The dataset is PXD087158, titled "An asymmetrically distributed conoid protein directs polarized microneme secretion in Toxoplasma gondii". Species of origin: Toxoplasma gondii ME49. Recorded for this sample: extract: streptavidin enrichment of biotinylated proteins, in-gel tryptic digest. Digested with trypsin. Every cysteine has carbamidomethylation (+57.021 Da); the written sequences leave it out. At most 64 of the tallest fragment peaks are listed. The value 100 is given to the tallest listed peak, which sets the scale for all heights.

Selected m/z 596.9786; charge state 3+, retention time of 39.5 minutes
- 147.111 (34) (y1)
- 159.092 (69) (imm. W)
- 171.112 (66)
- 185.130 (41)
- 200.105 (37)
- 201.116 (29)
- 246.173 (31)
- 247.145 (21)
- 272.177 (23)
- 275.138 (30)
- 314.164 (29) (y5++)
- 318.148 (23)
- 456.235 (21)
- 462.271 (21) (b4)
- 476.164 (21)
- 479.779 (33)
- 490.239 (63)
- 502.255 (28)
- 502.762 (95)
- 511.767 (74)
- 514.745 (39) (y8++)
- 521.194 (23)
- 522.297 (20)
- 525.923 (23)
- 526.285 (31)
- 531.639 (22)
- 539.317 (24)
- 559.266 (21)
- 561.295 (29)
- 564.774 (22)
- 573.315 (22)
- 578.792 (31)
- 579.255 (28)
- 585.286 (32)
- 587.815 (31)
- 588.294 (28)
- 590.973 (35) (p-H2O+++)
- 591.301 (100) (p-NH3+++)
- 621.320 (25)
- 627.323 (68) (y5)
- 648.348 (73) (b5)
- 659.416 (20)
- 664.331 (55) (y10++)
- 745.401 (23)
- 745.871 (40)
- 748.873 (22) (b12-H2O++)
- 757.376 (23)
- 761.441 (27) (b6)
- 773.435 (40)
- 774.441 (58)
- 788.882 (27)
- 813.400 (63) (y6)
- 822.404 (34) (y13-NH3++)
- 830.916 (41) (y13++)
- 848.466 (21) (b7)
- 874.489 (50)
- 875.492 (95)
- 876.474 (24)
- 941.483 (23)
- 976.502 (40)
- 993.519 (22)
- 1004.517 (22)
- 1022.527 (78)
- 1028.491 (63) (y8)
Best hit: KGLYWISQWHSQQK - 0.99
Modifications: none; Molecular formula: C84H121N23O21; Calculated mass: 1787.9107 Da; Mass error: +1.8 ppm; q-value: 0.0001; Protein match: AP2 domain transcription factor AP2XII-1 (AP2XII1, S8EQW3); Species: Toxoplasma gondii; Neutral mass: 1787.914 Da